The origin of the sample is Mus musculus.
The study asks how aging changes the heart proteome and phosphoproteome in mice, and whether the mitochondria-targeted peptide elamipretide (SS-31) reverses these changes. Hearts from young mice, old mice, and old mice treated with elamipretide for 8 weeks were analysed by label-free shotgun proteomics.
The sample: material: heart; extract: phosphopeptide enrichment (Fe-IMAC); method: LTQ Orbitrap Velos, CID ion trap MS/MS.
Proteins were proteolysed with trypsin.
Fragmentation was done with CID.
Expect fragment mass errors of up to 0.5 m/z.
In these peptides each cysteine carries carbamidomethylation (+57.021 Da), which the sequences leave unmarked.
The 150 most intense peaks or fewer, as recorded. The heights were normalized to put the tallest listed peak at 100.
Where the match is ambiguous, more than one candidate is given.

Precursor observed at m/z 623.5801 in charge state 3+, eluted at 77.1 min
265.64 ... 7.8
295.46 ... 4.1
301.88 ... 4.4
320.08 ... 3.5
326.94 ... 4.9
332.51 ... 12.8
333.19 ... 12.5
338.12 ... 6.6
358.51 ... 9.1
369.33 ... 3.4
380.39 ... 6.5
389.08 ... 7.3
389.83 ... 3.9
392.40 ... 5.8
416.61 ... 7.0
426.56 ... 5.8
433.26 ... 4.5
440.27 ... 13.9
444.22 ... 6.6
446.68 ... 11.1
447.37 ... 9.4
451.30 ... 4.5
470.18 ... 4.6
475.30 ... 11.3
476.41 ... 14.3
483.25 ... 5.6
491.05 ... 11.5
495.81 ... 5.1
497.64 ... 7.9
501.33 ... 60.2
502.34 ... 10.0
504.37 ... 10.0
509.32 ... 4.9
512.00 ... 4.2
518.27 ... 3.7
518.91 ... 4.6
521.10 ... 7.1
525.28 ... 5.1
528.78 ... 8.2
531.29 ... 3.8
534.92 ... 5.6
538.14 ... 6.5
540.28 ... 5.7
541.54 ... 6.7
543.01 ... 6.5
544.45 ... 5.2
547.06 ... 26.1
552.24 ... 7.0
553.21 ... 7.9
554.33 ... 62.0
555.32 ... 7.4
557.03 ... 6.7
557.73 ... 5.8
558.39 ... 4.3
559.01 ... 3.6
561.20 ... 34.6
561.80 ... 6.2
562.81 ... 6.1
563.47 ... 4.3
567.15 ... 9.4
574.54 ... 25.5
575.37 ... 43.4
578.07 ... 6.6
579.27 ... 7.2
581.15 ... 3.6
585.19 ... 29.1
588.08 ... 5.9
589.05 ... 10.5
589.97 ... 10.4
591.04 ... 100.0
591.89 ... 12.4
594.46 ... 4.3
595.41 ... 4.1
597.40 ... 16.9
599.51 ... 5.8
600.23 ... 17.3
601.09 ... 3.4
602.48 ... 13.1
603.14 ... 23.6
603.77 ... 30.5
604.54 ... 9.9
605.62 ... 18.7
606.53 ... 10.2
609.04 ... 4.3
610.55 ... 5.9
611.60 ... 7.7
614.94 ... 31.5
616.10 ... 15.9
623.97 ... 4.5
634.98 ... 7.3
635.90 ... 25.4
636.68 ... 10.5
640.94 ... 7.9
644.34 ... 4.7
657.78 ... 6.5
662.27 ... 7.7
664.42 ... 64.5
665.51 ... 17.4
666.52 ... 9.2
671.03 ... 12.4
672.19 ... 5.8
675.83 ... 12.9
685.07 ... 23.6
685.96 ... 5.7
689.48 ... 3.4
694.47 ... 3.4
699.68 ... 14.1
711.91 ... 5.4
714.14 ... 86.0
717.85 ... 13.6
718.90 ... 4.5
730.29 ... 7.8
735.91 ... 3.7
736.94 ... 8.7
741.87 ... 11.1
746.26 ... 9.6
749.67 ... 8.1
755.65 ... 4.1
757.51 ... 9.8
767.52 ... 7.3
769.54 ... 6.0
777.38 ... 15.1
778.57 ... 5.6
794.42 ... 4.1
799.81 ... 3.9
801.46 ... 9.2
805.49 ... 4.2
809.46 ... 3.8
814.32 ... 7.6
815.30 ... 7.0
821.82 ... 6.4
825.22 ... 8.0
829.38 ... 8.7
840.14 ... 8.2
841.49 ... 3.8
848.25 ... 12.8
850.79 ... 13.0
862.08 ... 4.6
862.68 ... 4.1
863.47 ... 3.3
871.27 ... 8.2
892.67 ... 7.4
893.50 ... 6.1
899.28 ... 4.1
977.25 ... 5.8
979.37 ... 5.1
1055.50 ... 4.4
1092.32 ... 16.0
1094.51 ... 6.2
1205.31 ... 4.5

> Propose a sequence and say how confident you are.
RT[Phospho]PS[Phospho]PDYDLYYYR
Conf.: near certain, 98%

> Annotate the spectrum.
b7-H3PO4 2+ = 440.27, y6 2+ = 446.68, y3 = 501.33, y3 13C = 502.34, b4-H3PO4 = 504.37, b8 2+ = 547.06, b9-H3PO4 2+ = 554.33, b4-NH3 = 585.19, p-H3PO4 3+ = 591.04, b10-H3PO4 2+ = 635.90, y4 = 664.42, y4 13C = 665.51, b10-H2O 2+ = 675.83, b10 2+ = 685.07, b11-H2O 2+ or y11-H2O 2+ = 757.51, y5 = 777.38, y5 13C = 778.57, b6 = 814.32, y7 = 1055.50, b8 = 1092.32

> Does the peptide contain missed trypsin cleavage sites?
1 (after R1).

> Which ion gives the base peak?
That peak, m/z 591.04, is p-H3PO4 3+: the whole peptide after loss of phosphoric acid.

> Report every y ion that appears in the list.
y3, y4, y5, y6 and y7.